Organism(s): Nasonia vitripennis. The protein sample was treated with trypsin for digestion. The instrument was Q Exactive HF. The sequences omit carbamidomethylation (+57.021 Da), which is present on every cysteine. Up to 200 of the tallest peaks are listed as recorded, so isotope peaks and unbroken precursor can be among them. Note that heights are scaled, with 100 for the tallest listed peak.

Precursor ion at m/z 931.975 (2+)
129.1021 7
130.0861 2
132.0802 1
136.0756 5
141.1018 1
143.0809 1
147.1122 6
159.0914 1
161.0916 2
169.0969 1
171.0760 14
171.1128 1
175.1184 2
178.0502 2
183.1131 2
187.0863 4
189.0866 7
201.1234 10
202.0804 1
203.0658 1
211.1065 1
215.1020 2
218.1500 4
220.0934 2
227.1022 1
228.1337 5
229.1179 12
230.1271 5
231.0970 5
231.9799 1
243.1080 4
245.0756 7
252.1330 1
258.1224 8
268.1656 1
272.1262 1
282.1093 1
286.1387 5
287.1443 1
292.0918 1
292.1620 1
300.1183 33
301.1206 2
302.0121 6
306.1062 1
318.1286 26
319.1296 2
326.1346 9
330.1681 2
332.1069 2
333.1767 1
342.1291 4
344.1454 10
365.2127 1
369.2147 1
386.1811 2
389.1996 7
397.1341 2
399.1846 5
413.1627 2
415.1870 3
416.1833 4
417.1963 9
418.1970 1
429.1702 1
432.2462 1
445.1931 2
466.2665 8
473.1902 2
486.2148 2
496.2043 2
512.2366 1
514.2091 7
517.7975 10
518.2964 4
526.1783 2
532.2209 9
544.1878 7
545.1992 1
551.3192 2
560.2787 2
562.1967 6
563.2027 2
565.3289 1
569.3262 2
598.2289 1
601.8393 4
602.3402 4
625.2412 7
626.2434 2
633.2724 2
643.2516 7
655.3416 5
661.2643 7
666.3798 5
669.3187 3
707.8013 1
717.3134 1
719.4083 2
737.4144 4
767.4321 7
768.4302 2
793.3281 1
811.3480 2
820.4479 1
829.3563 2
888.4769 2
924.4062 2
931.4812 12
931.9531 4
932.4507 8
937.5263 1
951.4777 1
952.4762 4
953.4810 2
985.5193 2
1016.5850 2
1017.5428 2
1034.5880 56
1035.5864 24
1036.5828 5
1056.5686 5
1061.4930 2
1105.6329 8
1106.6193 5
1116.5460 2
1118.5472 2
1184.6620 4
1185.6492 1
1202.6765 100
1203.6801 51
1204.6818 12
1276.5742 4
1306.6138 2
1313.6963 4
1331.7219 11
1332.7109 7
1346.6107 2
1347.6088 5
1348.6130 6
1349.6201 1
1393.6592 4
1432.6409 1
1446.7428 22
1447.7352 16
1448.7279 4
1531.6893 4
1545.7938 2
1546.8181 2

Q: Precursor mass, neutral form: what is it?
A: 1861.935 Da, found by subtracting 1.00728 from the m/z and multiplying the difference by 2.

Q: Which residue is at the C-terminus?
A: Residue: lysine (K).

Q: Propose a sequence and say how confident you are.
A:
#1 STEVDEPAPGLTTVTFAK: 99%

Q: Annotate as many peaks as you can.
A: 129.1021 y1-H2O, 130.0861 y1-NH3, 141.1018 int PA-CO, 147.1122 y1, 161.0916 a2, 169.0969 int PA, 171.0760 b2-H2O, 171.1128 int GL, 189.0866 b2, 201.1234 y2-NH3, 211.1065 int EV-H2O, 215.1020 int VD, 218.1500 y2, 227.1022 int EP, 229.1179 int EV, 231.0970 int TE, 245.0756 int DE, 268.1656 int PGL, 300.1183 b3-H2O, 301.1206 b3-H2O iso1, 318.1286 b3, 319.1296 b3 iso1, 326.1346 int EVD-H2O, 330.1681 int TEV, 342.1291 int DEP, 344.1454 int EVD, 365.2127 y3, 369.2147 int PGLT, 389.1996 a4, 399.1846 b4-H2O, 413.1627 int DEPA, 417.1963 b4, 418.1970 b4 iso1, 445.1931 int TEVD, 466.2665 y4, 473.1902 int EVDE, 514.2091 b5-H2O, 517.7975 y10^2, 518.2964 y10^2 iso1, 532.2209 b5, 565.3289 y5, 569.3262 int PGLTTV, 601.8393 y12^2, 602.3402 y12^2 iso1, 633.2724 a6, 643.2516 b6-H2O, 661.2643 b6, 666.3798 y6, 767.4321 y7, 768.4302 y7 iso1, 811.3480 b8-H2O, 829.3563 b8, 937.5263 y9, 1016.5850 y10-H2O, 1017.5428 y10-NH3, 1034.5880 y10, 1035.5864 y10 iso1, 1036.5828 y10 iso2, 1105.6329 y11, 1184.6620 y12-H2O, 1185.6492 y12-NH3, 1202.6765 y12, 1203.6801 y12 iso1, 1204.6818 y12 iso2, 1313.6963 y13-H2O, 1331.7219 y13, 1446.7428 y14, 1447.7352 y14 iso1, 1448.7279 y14 iso2, 1545.7938 y15

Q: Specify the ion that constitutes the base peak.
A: The peak at m/z 1202.6765 is assigned to y12, which represents the last 12 residues (PAPGLTTVTFAK), charge 1+.

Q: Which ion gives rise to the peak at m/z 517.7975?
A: m/z 517.7975 is due to y10^2, that is, the last 10 residues (PGLTTVTFAK), charge 2+.

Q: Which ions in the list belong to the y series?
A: y1, y2, y3, y4, y5, y6, y7, y9, y10, y11, y12, y13, y14 and y15.

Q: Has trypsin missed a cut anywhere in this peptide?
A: Missed sites: 0.